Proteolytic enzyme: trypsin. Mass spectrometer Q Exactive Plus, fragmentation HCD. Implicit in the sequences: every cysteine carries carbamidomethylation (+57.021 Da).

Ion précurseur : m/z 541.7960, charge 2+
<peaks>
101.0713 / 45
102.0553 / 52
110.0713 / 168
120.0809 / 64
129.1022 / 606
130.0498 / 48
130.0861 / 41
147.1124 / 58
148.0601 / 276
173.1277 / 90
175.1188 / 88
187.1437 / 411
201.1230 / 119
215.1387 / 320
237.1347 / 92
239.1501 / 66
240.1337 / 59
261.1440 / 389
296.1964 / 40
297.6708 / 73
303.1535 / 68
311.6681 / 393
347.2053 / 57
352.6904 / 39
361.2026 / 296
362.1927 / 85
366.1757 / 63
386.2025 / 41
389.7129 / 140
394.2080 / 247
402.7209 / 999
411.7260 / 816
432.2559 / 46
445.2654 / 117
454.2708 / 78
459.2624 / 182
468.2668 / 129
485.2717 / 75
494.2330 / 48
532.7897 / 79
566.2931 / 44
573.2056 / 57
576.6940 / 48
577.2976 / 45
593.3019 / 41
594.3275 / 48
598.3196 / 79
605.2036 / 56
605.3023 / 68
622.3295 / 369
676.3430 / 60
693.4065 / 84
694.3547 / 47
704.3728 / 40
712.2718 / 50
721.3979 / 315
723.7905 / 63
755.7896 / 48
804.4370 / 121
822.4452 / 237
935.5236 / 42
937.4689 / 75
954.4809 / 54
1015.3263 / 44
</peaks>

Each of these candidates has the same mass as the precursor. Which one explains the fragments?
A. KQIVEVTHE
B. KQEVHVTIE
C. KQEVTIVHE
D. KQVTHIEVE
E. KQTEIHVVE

B, which is KQEVHVTIE.

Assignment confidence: secure
Explained peaks: 101.07 = immonium Q, 102.06 = immonium E, 110.07 = immonium H, 130.05 = y1-H2O, 148.06 = y1, 173.13 = int(VT-CO), 187.14 = int(TI-CO), 201.12 = int(VT), 215.14 = int(TI), 237.13 = int(VH), 239.15 = b2-H2O, 240.13 = b2-NH3, 261.14 = y2, 303.15 = b5-NH3++, 311.67 = b5++, 352.69 = b6-NH3++, 361.20 = b6++, 362.19 = y3, 366.18 = int(EVH), 386.20 = b3, 402.72 = b7-H2O++, 411.73 = b7++, 459.26 = b8-H2O++, 468.27 = b8++, 485.27 = b4, 494.23 = int(QEVH), 532.79 = precursor-H2O++, 598.32 = y5, 605.30 = b5-NH3, 622.33 = b5, 693.41 = a6, 704.37 = b6-NH3, 721.40 = b6, 804.44 = b7-H2O, 822.45 = b7, 935.52 = b8, 937.47 = y8-NH3, 954.48 = y8